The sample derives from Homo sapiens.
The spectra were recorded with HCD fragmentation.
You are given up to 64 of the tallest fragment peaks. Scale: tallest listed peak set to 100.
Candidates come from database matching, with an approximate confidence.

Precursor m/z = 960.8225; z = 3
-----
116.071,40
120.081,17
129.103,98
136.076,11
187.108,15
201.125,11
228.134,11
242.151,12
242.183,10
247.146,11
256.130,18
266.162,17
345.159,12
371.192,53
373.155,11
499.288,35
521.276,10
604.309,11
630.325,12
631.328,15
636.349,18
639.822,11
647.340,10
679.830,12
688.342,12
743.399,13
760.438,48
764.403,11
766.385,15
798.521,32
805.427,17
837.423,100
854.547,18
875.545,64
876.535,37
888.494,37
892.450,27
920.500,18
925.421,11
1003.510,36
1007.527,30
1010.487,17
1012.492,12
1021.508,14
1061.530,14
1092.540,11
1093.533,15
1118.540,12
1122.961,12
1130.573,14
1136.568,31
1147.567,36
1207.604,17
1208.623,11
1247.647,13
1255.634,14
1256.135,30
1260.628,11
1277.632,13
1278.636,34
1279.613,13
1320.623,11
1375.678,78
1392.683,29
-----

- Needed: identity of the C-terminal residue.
  That is proline (P).

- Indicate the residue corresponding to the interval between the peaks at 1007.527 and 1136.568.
  A residue mass of 129.043, that of glutamate (E), matches the observed gap of 129.041.

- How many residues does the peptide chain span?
  A total of 27 residues.

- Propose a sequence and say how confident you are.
  KIYQNIQDGSLDLNAAESGVQHKPSAP - 0.99

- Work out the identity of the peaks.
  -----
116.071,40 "y1"
120.081,17 "none"
129.103,98 "none"
136.076,11 "imm(Y)"
187.108,15 "y2"
201.125,11 "int. SL"
228.134,11 "int. NI"
242.151,12 "int. IQ"
242.183,10 "b2"
247.146,11 "none"
256.130,18 "y3-H2O"
266.162,17 "int. HK"
345.159,12 "none"
371.192,53 "y4"
373.155,11 "none"
499.288,35 "y5"
521.276,10 "none"
604.309,11 "y12 2+"
630.325,12 "b5-NH3"
631.328,15 "none"
636.349,18 "y6"
639.822,11 "y13 2+"
647.340,10 "b5"
679.830,12 "b12-NH3 2+"
688.342,12 "b12 2+"
743.399,13 "b6-NH3"
760.438,48 "b6"
764.403,11 "y7"
766.385,15 "none"
798.521,32 "none"
805.427,17 "none"
837.423,100 "b15 2+"
854.547,18 "none"
875.545,64 "none"
876.535,37 "none"
888.494,37 "b7"
892.450,27 "none"
920.500,18 "y9"
925.421,11 "none"
1003.510,36 "b8"
1007.527,30 "y10"
1010.487,17 "none"
1012.492,12 "none"
1021.508,14 "none"
1061.530,14 "none"
1092.540,11 "none"
1093.533,15 "none"
1118.540,12 "y11-H2O"
1122.961,12 "none"
1130.573,14 "none"
1136.568,31 "y11"
1147.567,36 "b10"
1207.604,17 "y12"
1208.623,11 "none"
1247.647,13 "none"
1255.634,14 "b23 2+"
1256.135,30 "b23 2+ M+1"
1260.628,11 "y13-H2O"
1277.632,13 "none"
1278.636,34 "y13"
1279.613,13 "none"
1320.623,11 "none"
1375.678,78 "b12"
1392.683,29 "y14"
-----

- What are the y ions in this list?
  y1, y2, y4, y5, y6, y7, y9, y10, y11, y12, y13 and y14.

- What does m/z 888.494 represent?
  At m/z 888.494: b7, corresponding to the first 7 residues (KIYQNIQ), charge 1+.

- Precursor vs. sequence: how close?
  Theory gives m/z 960.8211; the error is then +1.5 ppm.